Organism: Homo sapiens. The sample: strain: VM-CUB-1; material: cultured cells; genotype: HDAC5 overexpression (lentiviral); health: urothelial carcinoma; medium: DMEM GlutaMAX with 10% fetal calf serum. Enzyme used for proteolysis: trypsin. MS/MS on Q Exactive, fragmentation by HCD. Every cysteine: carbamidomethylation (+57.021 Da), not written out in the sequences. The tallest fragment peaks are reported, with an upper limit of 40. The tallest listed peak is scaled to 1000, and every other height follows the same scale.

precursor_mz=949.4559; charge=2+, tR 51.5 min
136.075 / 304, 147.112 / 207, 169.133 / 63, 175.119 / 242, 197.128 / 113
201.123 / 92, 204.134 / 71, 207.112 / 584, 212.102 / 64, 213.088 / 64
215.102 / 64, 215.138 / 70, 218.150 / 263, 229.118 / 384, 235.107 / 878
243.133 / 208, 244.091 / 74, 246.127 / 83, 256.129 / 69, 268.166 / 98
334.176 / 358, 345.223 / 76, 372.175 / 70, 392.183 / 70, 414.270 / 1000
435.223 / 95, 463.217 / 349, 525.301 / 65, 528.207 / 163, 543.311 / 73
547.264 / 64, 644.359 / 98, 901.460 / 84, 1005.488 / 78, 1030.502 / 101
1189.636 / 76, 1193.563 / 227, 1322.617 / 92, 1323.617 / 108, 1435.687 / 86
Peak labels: y1 = 147.112 | y2 = 218.150 | y4 = 414.270 | y5 = 543.311 | y6 = 644.359 | y8 = 901.460 | y9 = 1030.502 | y10 = 1193.563 | y11 = 1322.617 | y12 = 1435.687 | b2 = 235.107 | b3 = 334.176 | b4 = 463.217 | y2-NH3 = 201.123 | y5-H2O = 525.301 | a2 = 207.112 | a4 = 435.223 | int PV-CO = 169.133 | int PV = 197.128 | int EI-CO = 215.138 | int VE = 229.118 | int EI = 243.133 | int PVA = 268.166 | int EIE = 372.175 | int YVE = 392.183 | imm(Y) = 136.075 | y11 iso1 = 1323.617
Plausible peptides: {"AYVEIEYEQETEPVAK": "99%"}
Modifications: none; Molecular formula: C85H128N18O31; Precursor mass error: -1.1 ppm; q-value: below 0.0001; From protein: Protein MAK16 homolog (MAK16, Q9BXY0); Residues: 281-296